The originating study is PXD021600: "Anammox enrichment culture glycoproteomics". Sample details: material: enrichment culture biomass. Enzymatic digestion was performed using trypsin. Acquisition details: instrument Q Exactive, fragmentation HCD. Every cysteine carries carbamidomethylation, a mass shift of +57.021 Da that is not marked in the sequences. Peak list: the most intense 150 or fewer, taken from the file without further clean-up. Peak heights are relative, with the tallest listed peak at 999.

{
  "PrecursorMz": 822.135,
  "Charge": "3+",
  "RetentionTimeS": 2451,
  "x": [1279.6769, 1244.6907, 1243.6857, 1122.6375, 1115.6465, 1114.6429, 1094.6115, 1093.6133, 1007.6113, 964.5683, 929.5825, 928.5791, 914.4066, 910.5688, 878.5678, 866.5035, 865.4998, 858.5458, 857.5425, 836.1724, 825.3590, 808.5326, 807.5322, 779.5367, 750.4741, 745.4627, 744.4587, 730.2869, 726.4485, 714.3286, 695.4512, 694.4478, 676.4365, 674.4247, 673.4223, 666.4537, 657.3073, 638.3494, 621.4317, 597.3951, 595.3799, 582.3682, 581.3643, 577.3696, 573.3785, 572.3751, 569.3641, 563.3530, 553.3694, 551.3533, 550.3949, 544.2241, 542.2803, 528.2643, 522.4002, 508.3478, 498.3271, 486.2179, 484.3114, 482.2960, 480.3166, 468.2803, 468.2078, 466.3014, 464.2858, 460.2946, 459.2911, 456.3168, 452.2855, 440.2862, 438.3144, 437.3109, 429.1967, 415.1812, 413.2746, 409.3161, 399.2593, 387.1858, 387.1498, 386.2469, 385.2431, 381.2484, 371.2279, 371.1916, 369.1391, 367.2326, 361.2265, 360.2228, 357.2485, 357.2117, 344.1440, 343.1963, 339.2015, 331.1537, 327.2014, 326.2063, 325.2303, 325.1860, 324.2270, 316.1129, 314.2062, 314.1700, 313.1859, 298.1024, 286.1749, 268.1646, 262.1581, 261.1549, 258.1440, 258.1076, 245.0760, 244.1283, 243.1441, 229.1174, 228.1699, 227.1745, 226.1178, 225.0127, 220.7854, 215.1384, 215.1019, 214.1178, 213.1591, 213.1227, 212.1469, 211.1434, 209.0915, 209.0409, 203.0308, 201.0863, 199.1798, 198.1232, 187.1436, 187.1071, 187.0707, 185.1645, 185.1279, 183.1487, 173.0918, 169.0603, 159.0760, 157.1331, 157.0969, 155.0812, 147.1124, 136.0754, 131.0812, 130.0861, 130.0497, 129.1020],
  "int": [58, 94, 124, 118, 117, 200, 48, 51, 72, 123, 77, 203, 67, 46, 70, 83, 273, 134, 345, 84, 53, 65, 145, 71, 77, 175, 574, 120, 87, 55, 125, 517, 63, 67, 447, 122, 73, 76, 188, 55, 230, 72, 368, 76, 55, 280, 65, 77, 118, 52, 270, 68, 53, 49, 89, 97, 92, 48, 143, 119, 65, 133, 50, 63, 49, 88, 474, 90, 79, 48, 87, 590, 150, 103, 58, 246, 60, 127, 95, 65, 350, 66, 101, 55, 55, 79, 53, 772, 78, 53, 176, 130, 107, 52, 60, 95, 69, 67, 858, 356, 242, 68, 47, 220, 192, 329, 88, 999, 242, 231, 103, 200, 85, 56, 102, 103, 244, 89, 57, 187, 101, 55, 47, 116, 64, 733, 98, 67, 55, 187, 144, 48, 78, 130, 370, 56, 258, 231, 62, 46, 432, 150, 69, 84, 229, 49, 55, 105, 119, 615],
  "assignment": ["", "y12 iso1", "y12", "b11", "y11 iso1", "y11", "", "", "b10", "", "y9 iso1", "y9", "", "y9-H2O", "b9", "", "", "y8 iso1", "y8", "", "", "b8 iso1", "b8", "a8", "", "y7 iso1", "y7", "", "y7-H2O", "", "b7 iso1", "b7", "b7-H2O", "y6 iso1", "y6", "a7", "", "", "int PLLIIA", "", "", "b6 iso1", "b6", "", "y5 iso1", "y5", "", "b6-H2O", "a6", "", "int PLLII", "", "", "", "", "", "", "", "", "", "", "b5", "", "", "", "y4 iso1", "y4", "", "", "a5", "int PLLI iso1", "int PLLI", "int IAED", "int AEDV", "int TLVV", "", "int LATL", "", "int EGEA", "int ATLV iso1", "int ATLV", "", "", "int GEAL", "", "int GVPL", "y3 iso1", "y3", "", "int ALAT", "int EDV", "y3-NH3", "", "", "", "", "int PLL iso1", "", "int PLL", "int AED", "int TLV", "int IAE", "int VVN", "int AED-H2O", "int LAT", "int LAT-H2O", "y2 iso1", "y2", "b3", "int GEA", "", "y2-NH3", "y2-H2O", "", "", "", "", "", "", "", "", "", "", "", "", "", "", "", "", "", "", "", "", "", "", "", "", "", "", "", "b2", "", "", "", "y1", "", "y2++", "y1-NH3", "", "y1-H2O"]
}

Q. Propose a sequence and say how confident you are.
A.
* TGVPLLIIAEDVEGEALATLVVNK	0.99

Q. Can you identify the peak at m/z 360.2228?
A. For m/z 360.2228, the assignment is y3: the last 3 residues (VNK), charge 1+.